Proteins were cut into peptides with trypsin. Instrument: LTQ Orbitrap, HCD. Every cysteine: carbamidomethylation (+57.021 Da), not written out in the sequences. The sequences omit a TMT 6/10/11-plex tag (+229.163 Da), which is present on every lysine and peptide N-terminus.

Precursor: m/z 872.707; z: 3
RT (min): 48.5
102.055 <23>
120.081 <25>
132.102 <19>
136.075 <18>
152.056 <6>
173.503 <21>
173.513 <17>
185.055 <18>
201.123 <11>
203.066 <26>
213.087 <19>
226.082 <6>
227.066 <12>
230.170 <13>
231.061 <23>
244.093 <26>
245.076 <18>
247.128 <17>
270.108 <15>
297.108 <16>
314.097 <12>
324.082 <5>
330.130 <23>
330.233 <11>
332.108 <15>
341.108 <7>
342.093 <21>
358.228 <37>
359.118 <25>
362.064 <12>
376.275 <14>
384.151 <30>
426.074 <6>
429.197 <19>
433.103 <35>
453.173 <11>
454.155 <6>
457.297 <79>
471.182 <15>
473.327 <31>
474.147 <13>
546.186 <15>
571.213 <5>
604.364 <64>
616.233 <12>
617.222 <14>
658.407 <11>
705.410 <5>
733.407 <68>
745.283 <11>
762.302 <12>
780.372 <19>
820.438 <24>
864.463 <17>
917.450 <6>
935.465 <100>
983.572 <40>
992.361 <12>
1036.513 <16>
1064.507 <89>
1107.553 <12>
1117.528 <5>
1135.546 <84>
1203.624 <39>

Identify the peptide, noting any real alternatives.
QVFESDEAPDGNSYQDDQDDL
P(correct): 99%
Alternatives: none found

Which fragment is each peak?
immonium E at 102.055 | immonium F at 120.081 | y1 at 132.102 | immonium Y at 136.075 | internal-SD-H2O at 185.055 | internal-SD at 203.066 | internal-PD at 213.087 | internal-DE-H2O at 227.066 | whole tag at 230.170 | internal-DD at 231.061 | internal-QD at 244.093 | internal-DE at 245.076 | y2 at 247.128 | internal-PDG at 270.108 | internal-ESD-H2O at 314.097 | a1 at 330.233 | internal-ESD at 332.108 | b1 at 358.228 | internal-QDD at 359.118 | internal-PDGN at 384.151 | b2 at 457.297 | internal-PDGNS at 471.182 | internal-DDQD at 474.147 | b3 at 604.364 | a4 at 705.410 | b4 at 733.407 | b5 at 820.438 | b6-H2O at 917.450 | b6 at 935.465 | a7 at 1036.513 | b7 at 1064.507 | a8 at 1107.553 | b8-H2O at 1117.528 | b8 at 1135.546

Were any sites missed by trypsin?
None were missed.

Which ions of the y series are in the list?
y1 and y2.

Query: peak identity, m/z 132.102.
m/z 132.102 represents y1, namely the last residue (L), charge 1+.

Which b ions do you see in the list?
b1, b2, b3, b4, b5, b6, b7 and b8.